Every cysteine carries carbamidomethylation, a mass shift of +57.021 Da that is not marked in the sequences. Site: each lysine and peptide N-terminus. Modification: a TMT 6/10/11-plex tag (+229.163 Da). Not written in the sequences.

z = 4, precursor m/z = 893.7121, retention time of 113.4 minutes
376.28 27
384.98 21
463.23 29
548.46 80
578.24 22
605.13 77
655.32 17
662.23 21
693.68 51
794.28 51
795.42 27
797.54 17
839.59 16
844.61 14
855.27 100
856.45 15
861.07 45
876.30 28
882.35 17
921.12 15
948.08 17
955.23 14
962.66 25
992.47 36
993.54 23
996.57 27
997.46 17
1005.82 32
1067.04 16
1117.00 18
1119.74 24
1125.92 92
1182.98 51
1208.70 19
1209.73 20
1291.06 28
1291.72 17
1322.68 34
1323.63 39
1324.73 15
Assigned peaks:
y1 +K 376.28
y2 +S 463.23
y3 +D 578.24
y5 +TD 794.28
y7 +VV 992.47
y15(2+) 948.08
y18(2+) +PEE 1125.92
y19(2+) +N 1182.98
b4 655.32
b7 +ILD 996.57
b8(2+) +V 548.46
b9 +L 1208.70
b10 +N 1322.68
b13(2+) +PEE 839.59
b21(2+) 1291.06
y6-NH3 876.30
y5 13C 795.42
y7 13C 993.54
b7 13C 997.46
Leading candidate: ALQLILDVLNPEESQDEDDNVVVTDDSK [very likely]
Share of listed intensity explained: 51%
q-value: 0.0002
Observed mass: 3570.819 Da
Order not shown by the fragments: A1-L4, I5-D7, P11-E13, S14-V21, T24-D25

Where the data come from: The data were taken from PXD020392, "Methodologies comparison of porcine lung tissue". The analysed material came from Sus scrofa domesticus. Conditions of this sample: material: lung tissue; tmt mix: control and hydrogen sulfide inhalation lung samples; fraction: fraction 4. Proteins were cut into peptides with trypsin. The spectra come from Orbitrap Fusion Lumos, and fragmentation was by CID. Fragments were measured at unit resolution, so match them within 0.5 m/z.